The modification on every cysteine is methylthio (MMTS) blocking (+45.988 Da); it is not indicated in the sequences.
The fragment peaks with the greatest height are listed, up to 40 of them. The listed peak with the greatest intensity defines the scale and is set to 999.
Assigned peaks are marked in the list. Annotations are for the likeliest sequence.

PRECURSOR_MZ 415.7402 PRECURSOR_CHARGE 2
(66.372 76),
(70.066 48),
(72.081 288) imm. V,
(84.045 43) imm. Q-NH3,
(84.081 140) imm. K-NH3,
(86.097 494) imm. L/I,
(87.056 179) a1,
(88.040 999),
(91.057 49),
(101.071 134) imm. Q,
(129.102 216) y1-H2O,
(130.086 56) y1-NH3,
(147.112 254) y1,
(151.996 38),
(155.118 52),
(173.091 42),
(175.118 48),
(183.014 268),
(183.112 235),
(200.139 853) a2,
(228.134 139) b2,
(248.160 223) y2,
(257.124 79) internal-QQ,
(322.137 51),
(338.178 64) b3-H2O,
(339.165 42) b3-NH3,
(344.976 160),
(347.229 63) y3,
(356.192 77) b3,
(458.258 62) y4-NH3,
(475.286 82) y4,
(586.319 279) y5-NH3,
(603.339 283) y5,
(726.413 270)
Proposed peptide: NLQQVTK
Conf.: confident, 99%
Elemental formula: C35H63N11O12
Theoretical neutral mass: 829.4658 Da
Mass error: +0.1 ppm
Backbone bonds with an ion: 5 of 6
Organism: Saccharomyces cerevisiae
Precursor neutral mass: 829.466 Da
Residues whose order the peaks leave open: N1-L2

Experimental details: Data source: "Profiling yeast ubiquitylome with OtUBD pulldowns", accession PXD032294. Organism(s): Saccharomyces cerevisiae. Sample conditions: material: whole cell lysate, affinity pulldown eluate; medium: YPD; time: mid-exponential phase. The proteins had been digested by trypsin. What were the spectra measured on? Q Exactive.